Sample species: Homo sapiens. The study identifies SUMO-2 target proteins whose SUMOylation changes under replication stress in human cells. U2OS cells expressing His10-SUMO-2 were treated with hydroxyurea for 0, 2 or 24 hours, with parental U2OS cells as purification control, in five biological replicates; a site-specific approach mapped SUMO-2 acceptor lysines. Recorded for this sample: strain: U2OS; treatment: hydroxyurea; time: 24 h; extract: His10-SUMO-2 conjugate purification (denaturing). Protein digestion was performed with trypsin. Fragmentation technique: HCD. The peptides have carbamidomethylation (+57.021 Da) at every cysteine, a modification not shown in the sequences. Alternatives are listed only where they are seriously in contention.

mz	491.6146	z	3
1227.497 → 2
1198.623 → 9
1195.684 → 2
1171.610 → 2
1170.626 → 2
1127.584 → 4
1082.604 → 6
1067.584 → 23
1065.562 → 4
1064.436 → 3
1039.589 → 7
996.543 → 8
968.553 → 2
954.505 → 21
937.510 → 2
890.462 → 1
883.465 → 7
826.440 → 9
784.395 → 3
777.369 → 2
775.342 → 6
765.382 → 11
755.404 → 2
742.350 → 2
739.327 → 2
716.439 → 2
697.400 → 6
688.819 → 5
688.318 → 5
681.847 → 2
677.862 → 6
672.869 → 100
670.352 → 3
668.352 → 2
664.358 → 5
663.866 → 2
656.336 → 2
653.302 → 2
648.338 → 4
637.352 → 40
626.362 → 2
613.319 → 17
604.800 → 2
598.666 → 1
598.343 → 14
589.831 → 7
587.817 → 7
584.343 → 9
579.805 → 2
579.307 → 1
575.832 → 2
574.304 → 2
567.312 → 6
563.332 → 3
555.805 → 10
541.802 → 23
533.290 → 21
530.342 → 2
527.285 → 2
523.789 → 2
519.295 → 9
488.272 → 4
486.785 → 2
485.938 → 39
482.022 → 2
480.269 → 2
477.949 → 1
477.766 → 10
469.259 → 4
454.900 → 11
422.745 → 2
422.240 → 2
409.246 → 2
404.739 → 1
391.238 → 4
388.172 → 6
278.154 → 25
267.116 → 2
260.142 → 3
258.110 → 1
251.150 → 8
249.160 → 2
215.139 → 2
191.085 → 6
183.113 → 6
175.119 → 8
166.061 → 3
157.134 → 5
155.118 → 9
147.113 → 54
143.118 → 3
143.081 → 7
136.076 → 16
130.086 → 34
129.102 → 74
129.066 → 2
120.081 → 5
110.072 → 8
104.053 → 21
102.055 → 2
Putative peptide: KAVQRLEEQLMK [99%]
Mods: none
Calculated mass: 1471.8181 Da
Explained intensity: 61%
Bonds covered: 10 of 11
Order not shown by the fragments: L6-E7
Peaks accounted for:
y1	147.113
y2	278.154
y3	391.238
y4	519.295
y5	648.338
y7	890.462
y8^2	523.789
y9^2	587.817
y10^2	637.352
y11^2	672.869
b8^2	477.766
b9	1082.604
b9^2	541.802
b10	1195.684
b10^2	598.343
b11^2	663.866
y1-H2O	129.102
y1-NH3	130.086
y2-H2O	260.142
y9-NH3^2	579.307
y11-NH3^2	664.358
b2-NH3	183.113
b7-NH3^2	404.739
b8-NH3	937.510
b8-NH3^2	469.259
b9-NH3	1065.562
b9-NH3^2	533.290
b10-NH3^2	589.831
precursor-NH3^3	485.938
int. EQ	258.110
imm. E	102.055
imm. M	104.053
y9-NH3^2 isotope	579.805